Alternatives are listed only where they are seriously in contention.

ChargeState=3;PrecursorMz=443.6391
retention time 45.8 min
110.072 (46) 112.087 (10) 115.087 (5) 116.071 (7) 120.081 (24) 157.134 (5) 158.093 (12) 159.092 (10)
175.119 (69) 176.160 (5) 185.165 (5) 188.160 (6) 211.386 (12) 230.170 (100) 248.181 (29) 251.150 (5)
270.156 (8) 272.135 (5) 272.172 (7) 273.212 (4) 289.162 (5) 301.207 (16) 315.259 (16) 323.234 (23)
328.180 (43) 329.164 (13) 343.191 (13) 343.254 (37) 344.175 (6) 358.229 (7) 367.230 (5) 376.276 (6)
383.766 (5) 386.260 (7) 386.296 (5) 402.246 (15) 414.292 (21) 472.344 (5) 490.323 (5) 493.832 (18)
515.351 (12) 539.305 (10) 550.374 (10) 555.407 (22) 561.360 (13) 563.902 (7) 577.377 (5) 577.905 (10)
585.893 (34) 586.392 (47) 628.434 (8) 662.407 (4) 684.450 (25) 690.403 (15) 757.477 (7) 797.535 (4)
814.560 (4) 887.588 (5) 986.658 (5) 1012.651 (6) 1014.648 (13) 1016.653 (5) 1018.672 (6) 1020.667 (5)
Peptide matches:
1) (tmt)-IVIELK(tmt)R - 99%
Modifications: a TMT 6/10/11-plex tag on the N-terminus and a TMT 6/10/11-plex tag on K6; Chemical formula: C56[13C]8H115N13[15N]2O14; Calculated monoisotopic mass: 1327.8957 Da; Precursor error: -0.2 ppm; Share of listed intensity explained: 41%; Backbone bonds with an ion: 6 of 6; Source protein: DNA gyrase subunit A (gyrA, Q31RN3); Organism: Synechococcus elongatus; Neutral mass: 1327.895 Da; Residues whose order the peaks leave open: none
Fragment matches: y1 +R = 175.119 | y3^2 +LK(tmt) = 323.234 | y5 +IE = 887.588 | y6 +V = 986.658 | y6^2 = 493.832 | b1 +(tmt)-I = 343.254 | b3 +VI = 555.407 | b4 +E = 684.450 | b5 +L = 797.535 | b6^2 +K(tmt) = 577.905 | y1-NH3 = 158.093 | y2-NH3 = 515.351 | y3-NH3 = 628.434 | y4-NH3 = 757.477 | a1 = 315.259 | Imm-R-NH3 = 112.087 | whole tag = 230.170
Probable second peptide in the scan: (tmt)-AIFEVHLNR, charge 3, m/z 443.26; its peaks: y2 = 289.162 | y3 = 402.246 | b2 = 414.292 | y4 = 539.305 | b3 = 561.360 | b4 = 690.403

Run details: Sample source (organism): Synechococcus elongatus PCC 7942 = FACHB-805. Sample details: strain: PCC 7942. Proteolytic enzyme: trypsin. Mass spectrometer: Q Exactive HF.